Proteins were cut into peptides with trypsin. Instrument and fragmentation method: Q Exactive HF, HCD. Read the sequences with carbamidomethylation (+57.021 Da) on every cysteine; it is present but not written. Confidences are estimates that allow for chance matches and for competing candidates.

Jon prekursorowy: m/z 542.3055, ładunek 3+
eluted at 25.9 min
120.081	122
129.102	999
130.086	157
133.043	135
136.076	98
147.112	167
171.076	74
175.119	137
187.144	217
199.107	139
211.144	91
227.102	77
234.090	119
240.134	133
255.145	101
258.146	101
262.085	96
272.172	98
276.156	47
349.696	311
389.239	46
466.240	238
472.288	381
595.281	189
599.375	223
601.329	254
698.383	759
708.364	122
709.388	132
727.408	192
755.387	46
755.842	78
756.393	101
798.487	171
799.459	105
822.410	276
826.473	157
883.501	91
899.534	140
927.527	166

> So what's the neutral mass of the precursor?
Taking the proton mass 1.00728 off the m/z and then multiplying by 3 gives 1623.895 Da.

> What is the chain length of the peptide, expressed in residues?
15 residues long.

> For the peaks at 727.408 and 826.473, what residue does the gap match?
The distance between the peaks is 99.065, which fits the residue mass of valine (V), 99.068.

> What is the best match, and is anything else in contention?
1. ISARPTTVTPETVPR	99%

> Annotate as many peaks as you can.
- y6, 698.383
- y4, 472.288
- y6++, 349.696
- y5, 601.329
- b7, 727.408
- a8, 798.487
- b9, 927.527
- b8, 826.473
- a9, 899.534
- y1, 175.119
- y2-NH3, 255.145
- y2, 272.172
Further peaks fit a co-eluting peptide: CTNLEGSFR (2+), giving b2 262.085, y4 466.240, y5 595.281, y6 708.364, y7 822.410